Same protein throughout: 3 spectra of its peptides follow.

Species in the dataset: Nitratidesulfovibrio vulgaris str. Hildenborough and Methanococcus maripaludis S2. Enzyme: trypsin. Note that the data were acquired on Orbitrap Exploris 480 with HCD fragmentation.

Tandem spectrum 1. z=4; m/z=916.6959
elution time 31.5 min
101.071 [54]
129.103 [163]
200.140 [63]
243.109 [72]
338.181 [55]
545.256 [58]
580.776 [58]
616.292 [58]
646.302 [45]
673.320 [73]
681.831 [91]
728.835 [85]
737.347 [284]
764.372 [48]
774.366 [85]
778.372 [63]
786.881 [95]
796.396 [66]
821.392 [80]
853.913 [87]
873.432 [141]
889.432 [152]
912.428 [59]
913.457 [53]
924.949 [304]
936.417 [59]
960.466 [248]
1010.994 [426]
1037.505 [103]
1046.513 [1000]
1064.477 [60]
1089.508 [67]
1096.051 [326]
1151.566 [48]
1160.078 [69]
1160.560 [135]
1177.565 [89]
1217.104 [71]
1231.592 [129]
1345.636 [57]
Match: AKETSEQVTDAANQVATAAADQSAKLQDTSDELEK
Confidence in the match: firm
Lower-ranked matches: none close
Peak identities: imm Q 101.071, y(1)-H2O 129.103, b(2) 200.140, int(NQ) 243.109, b(10) 2+ 545.256, b(11) 2+ 580.776, b(12) 2+ 616.292, b(6) 646.302, b(13) 2+ 673.320, b(14)-NH3 2+ 728.835, b(14) 2+ 737.347, b(7) 774.366, b(15)-NH3 2+ 778.372, b(15) 2+ 786.881, y(14) 2+ 796.396, y(7) 821.392, y(15) 2+ 853.913, b(8) 873.432, y(16) 2+ 889.432, precursor-NH3 4+ 912.428, y(17) 2+ 924.949, y(8) 936.417, y(18) 2+ 960.466, y(19) 2+ 1010.994, y(20)-H2O 2+ 1037.505, y(20) 2+ 1046.513, y(9) 1064.477, b(10) 1089.508, y(21) 2+ 1096.051, y(22)-NH3 2+ 1151.566, y(22) 2+ 1160.078, b(11) 1160.560, y(10) 1177.565, y(23) 2+ 1217.104, b(12) 1231.592, b(13) 1345.636

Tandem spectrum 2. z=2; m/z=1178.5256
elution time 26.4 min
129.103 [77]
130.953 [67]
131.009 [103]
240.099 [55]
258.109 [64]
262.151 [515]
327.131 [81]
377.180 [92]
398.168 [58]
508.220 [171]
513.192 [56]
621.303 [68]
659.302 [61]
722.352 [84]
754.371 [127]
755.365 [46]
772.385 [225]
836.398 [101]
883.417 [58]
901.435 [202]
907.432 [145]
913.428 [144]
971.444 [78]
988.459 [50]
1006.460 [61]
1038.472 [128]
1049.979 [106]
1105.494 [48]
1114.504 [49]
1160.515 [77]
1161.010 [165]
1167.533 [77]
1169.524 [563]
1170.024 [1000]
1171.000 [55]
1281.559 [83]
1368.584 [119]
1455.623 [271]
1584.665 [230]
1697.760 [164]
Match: EQSADKLESSNEMANTIMDSR
Confidence in the match: firm
Lower-ranked matches: none close
Peak identities: b(2)-H2O 240.099, b(2) 258.109, y(2) 262.151, b(3)-H2O 327.131, y(3) 377.180, b(4)-H2O 398.168, y(4) 508.220, b(5)-H2O 513.192, y(5) 621.303, b(6) 659.302, y(6) 722.352, b(7)-H2O 754.371, b(7)-NH3 755.365, b(7) 772.385, y(7) 836.398, b(8)-H2O 883.417, b(8) 901.435, y(8) 907.432, y(16) 2+ 913.428, b(9) 988.459, y(18) 2+ 1006.460, y(9) 1038.472, y(19) 2+ 1049.979, y(20)-NH3 2+ 1105.494, precursor-H2O 2+ 1169.524, precursor-H2O 2+ 13C 1170.024, y(11) 1281.559, y(12) 1368.584, y(13) 1455.623, y(14) 1584.665, y(15) 1697.760

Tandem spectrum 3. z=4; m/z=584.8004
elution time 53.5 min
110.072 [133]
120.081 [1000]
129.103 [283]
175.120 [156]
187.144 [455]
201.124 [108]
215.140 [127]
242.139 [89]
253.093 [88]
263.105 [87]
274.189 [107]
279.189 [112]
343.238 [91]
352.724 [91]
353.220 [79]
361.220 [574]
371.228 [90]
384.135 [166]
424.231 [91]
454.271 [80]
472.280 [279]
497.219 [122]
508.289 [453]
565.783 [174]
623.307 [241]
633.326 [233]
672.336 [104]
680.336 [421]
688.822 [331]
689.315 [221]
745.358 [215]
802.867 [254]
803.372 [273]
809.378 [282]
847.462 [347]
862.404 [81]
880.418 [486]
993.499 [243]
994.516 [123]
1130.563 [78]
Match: TLKEIFDIMDHLAEGDFSVR
Confidence in the match: firm
Lower-ranked matches: none close
Peak identities: imm H 110.072, imm F 120.081, y(1) 175.120, a(2) 187.144, b(2) 215.140, int(DH) 253.093, int(FD) 263.105, y(2) 274.189, b(3) 343.238, int(LKE-H2O) 353.220, y(3) 361.220, int(LKE) 371.228, int(MDH) 384.135, b(7) 2+ 424.231, b(4)-H2O 454.271, b(4) 472.280, int(IMDH) 497.219, y(4) 508.289, y(10) 2+ 565.783, y(5) 623.307, b(11) 2+ 672.336, y(6) 680.336, y(12) 2+ 688.822, y(13) 2+ 745.358, y(14) 2+ 802.867, y(14) 2+ 13C 803.372, y(7) 809.378, b(7) 847.462, y(8)-H2O 862.404, y(8) 880.418, y(9) 993.499, y(10) 1130.563

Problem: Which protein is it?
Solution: Methyl-accepting chemotaxis protein (MMP0413, Q6M058, Methanococcus maripaludis).

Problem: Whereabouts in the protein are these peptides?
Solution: EQSADKLESSNEMANTIMDSR (41-61), TLKEIFDIMDHLAEGDFSVR (380-399), AKETSEQVTDAANQVATAAADQSAKLQDTSDELEK (448-482).

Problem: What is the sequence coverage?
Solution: 76/731 residues (10%).